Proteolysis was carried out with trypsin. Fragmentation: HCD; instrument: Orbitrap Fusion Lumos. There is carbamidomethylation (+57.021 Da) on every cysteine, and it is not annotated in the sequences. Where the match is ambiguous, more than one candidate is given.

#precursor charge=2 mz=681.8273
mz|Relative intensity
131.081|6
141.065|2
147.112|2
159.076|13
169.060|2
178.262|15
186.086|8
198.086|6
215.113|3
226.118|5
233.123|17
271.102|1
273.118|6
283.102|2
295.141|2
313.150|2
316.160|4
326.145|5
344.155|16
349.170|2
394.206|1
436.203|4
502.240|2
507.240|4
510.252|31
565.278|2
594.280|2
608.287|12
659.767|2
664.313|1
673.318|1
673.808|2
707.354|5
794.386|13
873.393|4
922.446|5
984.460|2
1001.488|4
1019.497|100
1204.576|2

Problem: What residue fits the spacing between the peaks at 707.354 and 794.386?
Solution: The gap equals 87.032 and corresponds to serine (S), which has a residue mass of 87.032.

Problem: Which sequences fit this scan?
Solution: {"ASGQPQSVTASSDK": 0.99}

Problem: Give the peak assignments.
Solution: y1 (147.112); y3 (349.170); y4 (436.203); y5 (507.240); y6 (608.287); y7 (707.354); y8 (794.386); y9 (922.446); y10 (1019.497); y10^2+ (510.252); y12 (1204.576); b2 (159.076); b4 (344.155); y10-H2O (1001.488); y11-H2O^2+ (565.278); y12-NH3^2+ (594.280); b2-H2O (141.065); b3-H2O (198.086); b4-H2O (326.145); a2 (131.081); a4 (316.160); prec-NH3^2+ (673.318); internal GQ (186.086); internal QP (226.118); internal SGQ (273.118); internal PQS-H2O (295.141); internal PQS (313.150)